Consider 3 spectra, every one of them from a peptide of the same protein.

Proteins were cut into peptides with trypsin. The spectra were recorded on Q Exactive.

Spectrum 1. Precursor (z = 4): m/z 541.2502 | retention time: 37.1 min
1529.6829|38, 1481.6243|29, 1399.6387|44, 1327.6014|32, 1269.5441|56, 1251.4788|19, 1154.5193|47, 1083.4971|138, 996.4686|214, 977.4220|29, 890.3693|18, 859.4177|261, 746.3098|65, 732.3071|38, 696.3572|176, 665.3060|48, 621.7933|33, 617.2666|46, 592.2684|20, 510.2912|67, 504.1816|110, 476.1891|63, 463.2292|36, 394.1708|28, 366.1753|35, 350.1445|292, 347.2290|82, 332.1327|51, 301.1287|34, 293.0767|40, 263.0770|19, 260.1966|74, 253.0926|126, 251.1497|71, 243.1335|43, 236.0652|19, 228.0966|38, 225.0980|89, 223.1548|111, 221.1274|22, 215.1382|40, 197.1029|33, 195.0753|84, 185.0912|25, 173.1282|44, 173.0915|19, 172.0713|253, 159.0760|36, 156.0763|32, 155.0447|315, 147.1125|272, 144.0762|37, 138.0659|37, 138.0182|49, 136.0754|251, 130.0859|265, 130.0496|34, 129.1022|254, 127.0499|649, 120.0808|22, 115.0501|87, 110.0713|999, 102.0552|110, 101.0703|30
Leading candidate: GNPDHIEASSASHYGEYSLK (confident)
Identified fragments:
147.1125: y1
260.1966: y2
347.2290: y3
510.2912: y4
696.3572: y6
859.4177: y7
996.4686: y8
1083.4971: y9
1399.6387: y13
172.0713: b2
129.1022: y1-H2O
130.0859: y1-NH3
155.0447: b2-NH3
504.1816: b5-NH3
617.2666: b6-NH3
746.3098: b7-NH3
144.0762: a2
159.0760: int(AS)
197.1029: int(SH-CO)
215.1382: int(IE-CO)
223.1548: int(HI-CO)
225.0980: int(SH)
243.1335: int(IE)
251.1497: int(HI)
253.0926: int(DH)
301.1287: int(HY)
350.1445: int(PDH)
366.1753: int(DHI)
463.2292: int(PDHI)
592.2684: int(PDHIE)
102.0552: E immonium
110.0713: H immonium
136.0754: Y immonium

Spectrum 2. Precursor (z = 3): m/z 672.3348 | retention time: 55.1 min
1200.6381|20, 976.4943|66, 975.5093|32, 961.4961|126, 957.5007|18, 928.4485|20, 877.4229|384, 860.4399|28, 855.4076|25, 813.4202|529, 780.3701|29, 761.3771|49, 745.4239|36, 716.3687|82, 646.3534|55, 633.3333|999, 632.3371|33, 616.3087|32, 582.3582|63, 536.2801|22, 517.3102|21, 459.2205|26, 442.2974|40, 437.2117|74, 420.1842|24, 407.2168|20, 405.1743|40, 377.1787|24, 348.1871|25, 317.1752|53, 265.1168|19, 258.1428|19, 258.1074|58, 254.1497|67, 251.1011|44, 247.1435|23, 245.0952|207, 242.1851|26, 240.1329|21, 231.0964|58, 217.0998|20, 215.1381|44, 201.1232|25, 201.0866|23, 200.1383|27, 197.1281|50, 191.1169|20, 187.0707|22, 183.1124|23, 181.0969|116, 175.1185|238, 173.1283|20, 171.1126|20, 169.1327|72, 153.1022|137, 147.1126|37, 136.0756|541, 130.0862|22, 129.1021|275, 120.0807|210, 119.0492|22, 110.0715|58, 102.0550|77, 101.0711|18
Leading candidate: LKGEAFVTEYPM(ox)PVFDR (confident)
Identified fragments:
175.1185: y1
437.2117: y3
536.2801: y4
633.3333: y5
317.1752: y5++
780.3701: y6
877.4229: y7
242.1851: b2
646.3534: b6
745.4239: b7
975.5093: b9
420.1842: y3-NH3
616.3087: y5-NH3
716.3687: y6-CH4SO
813.4202: y7-CH4SO
957.5007: b9-H2O
169.1327: int(PV-CO)
173.1283: int(VT-CO)
183.1124: int(VT-H2O)
187.0707: int(GE)
197.1281: int(PV)
201.0866: int(EA)
201.1232: int(VT)
217.0998: int(PM(ox)-CO)
231.0964: int(TE)
245.0952: int(PM(ox))
247.1435: int(FV)
258.1074: int(GEA)
405.1743: int(GEAF)
459.2205: int(PVFD)
102.0550: E immonium
120.0807: F immonium
136.0756: Y immonium

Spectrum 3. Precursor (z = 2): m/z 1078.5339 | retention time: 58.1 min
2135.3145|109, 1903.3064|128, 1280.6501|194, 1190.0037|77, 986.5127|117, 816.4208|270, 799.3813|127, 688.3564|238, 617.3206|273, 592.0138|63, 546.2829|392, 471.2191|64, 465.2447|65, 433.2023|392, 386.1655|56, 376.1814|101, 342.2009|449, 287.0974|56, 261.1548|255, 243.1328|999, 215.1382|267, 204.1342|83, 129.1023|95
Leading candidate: IEVIDGNAGPGM(ox)GIQAALGDGGK (confident)
Identified fragments:
204.1342: y2
261.1548: y3
376.1814: y4
433.2023: y5
546.2829: y6
617.3206: y7
688.3564: y8
816.4208: y9
986.5127: y11
243.1328: b2
342.2009: b3
129.1023: y1-H2O
799.3813: y9-NH3
1280.6501: y15-CH4SO
215.1382: a2
287.0974: int(DGN)

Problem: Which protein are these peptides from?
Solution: Glycine/betaine/sarcosine/D-proline reductase family selenoprotein B (HMPREF9195_00486, A0AA87TFR0, Treponema medium).

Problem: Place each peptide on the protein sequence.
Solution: IEVIDGNAGPGMGIQAALGDGGK (25-47), LKGEAFVTEYPMPVFDR (195-211), GNPDHIEASSASHYGEYSLK (238-257).

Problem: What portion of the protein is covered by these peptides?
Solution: Coverage 17% (60/345 residues).